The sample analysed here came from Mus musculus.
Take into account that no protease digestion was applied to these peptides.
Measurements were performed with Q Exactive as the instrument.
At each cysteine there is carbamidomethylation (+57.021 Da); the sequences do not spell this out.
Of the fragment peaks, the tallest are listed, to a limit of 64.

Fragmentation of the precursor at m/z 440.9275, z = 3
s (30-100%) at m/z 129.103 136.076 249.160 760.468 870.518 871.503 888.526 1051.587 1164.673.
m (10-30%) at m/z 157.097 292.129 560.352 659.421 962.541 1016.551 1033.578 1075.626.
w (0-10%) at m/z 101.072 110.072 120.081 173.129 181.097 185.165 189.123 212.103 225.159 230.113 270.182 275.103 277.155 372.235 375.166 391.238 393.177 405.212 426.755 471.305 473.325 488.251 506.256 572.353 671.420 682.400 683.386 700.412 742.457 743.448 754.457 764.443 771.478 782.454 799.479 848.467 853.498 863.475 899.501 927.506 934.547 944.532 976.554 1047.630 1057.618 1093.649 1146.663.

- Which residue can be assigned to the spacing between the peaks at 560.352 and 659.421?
  gap=99.069; residue=valine (V); residue mass=99.068

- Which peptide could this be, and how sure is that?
  GVLYQTVSRKVA (confident, 99%)

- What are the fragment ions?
  101.072 imm(Q), 129.103 a2, 136.076 imm(Y), 157.097 b2, 189.123 y2, 212.103 QT-H2O internal, 230.113 QT internal, 249.160 LY-CO internal, 270.182 b3, 277.155 LY internal, 292.129 YQ internal, 372.235 SRK internal, 375.166 YQT-H2O internal, 393.177 YQT internal, 405.212 LYQ internal, 471.305 VSRK internal, 560.352 y5, 659.421 y6, 742.457 y7-H2O, 743.448 y7-NH3, 760.468 y7, 870.518 y8-H2O, 871.503 y8-NH3, 888.526 y8, 1033.578 y9-H2O, 1051.587 y9, 1146.663 y10-H2O, 1164.673 y10

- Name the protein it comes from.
  Collagen alpha-1(VI) chain (Col6a1, Q04857), residues 1012 to 1023.

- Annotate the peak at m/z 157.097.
  The ion b2 accounts for m/z 157.097: the first 2 residues (GV), charge 1+.

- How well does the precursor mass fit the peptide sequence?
  m/z (calc) = 440.9260; error = +3.4 ppm.